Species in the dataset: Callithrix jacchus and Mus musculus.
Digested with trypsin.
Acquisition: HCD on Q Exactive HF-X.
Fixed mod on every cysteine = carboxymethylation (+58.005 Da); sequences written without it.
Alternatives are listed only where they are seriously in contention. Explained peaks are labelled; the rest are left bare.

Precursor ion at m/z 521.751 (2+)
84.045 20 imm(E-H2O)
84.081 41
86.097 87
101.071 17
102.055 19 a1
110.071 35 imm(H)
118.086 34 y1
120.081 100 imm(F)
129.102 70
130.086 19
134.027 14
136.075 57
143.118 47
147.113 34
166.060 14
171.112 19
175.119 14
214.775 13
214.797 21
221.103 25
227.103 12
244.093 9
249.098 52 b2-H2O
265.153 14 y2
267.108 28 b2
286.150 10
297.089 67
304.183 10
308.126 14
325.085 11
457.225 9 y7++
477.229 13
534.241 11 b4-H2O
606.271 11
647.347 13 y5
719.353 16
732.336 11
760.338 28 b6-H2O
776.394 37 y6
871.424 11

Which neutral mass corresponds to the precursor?
Using (m/z − 1.00728) × 2, the mass is 1041.487 Da.

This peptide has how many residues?
8 amino acid residues.

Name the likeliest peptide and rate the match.
EHERPEFV - almost certain, 99%